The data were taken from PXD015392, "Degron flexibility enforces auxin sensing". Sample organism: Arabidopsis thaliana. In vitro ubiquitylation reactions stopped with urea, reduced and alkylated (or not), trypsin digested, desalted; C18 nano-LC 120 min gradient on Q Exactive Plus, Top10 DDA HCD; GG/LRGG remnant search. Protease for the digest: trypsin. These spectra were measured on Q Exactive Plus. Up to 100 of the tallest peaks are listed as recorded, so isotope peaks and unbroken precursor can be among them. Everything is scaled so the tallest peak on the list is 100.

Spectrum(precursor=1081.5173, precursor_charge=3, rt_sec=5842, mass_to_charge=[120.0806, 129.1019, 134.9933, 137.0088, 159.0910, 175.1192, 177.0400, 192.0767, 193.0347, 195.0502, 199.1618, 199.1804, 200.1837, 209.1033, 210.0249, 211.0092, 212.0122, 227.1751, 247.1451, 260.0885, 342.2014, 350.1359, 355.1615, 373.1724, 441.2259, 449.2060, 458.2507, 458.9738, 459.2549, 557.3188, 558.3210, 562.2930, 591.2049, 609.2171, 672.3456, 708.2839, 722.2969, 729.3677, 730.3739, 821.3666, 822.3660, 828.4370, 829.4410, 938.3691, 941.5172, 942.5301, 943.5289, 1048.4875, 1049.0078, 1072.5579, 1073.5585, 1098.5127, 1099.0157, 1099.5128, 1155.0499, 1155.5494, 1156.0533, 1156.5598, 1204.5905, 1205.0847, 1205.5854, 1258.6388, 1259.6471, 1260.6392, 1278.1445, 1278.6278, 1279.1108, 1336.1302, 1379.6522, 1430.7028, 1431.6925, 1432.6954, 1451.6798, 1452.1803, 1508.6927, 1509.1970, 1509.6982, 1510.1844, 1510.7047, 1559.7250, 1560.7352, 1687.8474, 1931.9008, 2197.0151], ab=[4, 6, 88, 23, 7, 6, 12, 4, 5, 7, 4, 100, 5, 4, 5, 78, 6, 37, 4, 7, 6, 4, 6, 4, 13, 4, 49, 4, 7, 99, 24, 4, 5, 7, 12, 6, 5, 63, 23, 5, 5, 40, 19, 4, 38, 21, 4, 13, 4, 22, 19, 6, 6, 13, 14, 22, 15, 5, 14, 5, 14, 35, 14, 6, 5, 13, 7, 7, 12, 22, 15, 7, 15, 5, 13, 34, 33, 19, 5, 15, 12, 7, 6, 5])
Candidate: LLDGSSDFVLTYEDKEGDWMLVGDVPWR - secure
Formula: C147H216N34O47S; Calculated mass: 3241.5278 Da; Matched intensity: 67%; Backbone bonds with an ion: 18 of 27; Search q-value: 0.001; Stretches of unproven order: G4-F8, T11-Y12, E13-D14, G17-D18, P26-W27
Marked peaks:
ion	m/z
y1	175.12
y3	458.25
y4	557.32
y5	672.35
y6	729.37
y7	828.44
y8	941.52
y9	1072.56
y10	1258.64
y12	1430.70
y13	1559.73
y14	1687.85
y16	1931.90
y18 2+	1098.51
y19 2+	1155.05
y20 2+	1204.59
y26 2+	1508.69
b2	227.18
b3	342.20
y3-NH3	441.23
a2	199.18
internal FV	247.15
internal DGS	260.09
internal SDF	350.14
internal EDK-H2O	355.16
internal EDK	373.17
internal SDFV	449.21
Imm-F	120.08
Imm-W	159.09
a2 iso1	200.18
y3 iso1	459.25
y4 iso1	558.32
y6 iso1	730.37
y7 iso1	829.44
y9 iso1	1073.56
y18 2+ iso1	1099.02
y18 2+ iso2	1099.51
y19 2+ iso1	1155.55
y19 2+ iso2	1156.05
y19 2+ iso3	1156.56
y20 2+ iso1	1205.08
y20 2+ iso2	1205.59
y10 iso1	1259.65
y26 2+ iso1	1509.20
y26 2+ iso2	1509.70
y13 iso1	1560.74